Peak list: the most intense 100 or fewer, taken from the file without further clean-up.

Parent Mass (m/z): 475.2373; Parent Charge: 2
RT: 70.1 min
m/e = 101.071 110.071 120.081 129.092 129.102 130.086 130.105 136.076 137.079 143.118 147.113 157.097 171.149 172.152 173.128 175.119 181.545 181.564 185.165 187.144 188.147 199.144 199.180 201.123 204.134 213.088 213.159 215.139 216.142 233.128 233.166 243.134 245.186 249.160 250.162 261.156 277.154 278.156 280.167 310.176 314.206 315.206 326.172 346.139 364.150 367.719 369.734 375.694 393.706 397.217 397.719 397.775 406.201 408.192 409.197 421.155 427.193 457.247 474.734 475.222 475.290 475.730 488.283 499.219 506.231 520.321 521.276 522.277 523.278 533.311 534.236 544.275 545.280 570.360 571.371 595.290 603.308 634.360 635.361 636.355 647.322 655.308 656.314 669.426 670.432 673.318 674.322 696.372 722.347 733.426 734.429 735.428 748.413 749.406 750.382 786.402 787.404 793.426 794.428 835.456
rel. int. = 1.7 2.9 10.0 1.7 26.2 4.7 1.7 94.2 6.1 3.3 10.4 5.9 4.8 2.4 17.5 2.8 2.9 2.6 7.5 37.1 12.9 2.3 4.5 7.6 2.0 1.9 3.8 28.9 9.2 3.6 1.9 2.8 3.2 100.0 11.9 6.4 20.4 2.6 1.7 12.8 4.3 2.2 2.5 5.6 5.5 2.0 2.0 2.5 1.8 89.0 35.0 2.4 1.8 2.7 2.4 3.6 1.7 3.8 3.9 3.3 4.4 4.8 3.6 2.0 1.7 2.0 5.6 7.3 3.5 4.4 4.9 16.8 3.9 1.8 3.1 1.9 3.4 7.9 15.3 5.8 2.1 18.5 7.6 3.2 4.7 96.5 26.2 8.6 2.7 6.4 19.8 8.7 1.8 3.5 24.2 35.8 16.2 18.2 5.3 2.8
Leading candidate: YLESFYK
Est. probability: 0.99
Competing matches: none in contention
Chemical formula: C47H64N8O13; Intensity explained: 54%; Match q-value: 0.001; From protein: V-type proton ATPase subunit d 1 (Atp6v0d1, P51863); Species: Mus musculus; Measured neutral mass: 948.460 Da; Peptide ends: one end was not made by the enzyme; Order not fixed by the main ion series: none
Interpreted peaks: 147.11: y_1 | 310.18: y_2 | 457.25: y_3 | 544.28: y_4 | 673.32: y_5 | 786.40: y_6 | 393.71: y_6++ | 277.15: b_2 | 406.20: b_3 | 129.10: y_1-H2O | 130.09: y_1-NH3 | 655.31: y_5-H2O | 249.16: a_2 | 215.14: internal LE-CO | 243.13: internal LE | 346.14: internal ESF-H2O | 364.15: internal ESF | 120.08: immonium F | 136.08: immonium Y | 130.11: y_1-H2O isotope | 137.08: immonium Y isotope | 216.14: internal LE-CO isotope | 250.16: a_2 isotope | 278.16: b_2 isotope | 545.28: y_4 isotope | 656.31: y_5-H2O isotope | 674.32: y_5 isotope | 787.40: y_6 isotope

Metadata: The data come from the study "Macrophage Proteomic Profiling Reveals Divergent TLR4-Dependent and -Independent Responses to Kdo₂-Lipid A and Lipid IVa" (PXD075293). This sample is of Mus musculus origin. Conditions of this sample: strain: immortalized bone-marrow-derived macrophages (iBMDM); material: cells; genotype: wild type; treatment: Pam3CSK4 priming then transfected Kdo2-lipid A (double stimulation); time: 6 h priming then 24 h transfection. Peptides were produced with trypsin as the protease. The instrument was LTQ Orbitrap Elite, and the fragmentation method was HCD.